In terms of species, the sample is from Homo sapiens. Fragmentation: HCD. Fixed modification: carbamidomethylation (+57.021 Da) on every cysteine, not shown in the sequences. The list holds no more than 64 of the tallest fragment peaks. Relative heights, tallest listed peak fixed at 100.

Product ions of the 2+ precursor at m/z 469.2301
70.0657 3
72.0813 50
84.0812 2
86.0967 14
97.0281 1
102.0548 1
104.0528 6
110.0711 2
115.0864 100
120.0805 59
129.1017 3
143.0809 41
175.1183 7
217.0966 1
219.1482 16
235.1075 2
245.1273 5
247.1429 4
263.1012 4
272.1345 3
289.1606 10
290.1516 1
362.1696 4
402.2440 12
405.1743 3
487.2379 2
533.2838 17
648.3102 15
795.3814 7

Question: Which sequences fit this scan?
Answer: (carb)-VFDMLNR
Conf.: 0.99

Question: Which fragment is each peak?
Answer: a1 (115.0864) | immonium F (120.0805) | immonium V (72.0813) | b1 (143.0809) | y4 (533.2838) | y5 (648.3102) | immonium L/I (86.0967) | y3 (402.2440) | y2 (289.1606) | y1 (175.1183) | y6 (795.3814) | immonium M (104.0528) | internal FD (263.1012) | b2-H2O (272.1345) | b3 (405.1743) | internal FD-CO (235.1075) | b2 (290.1516)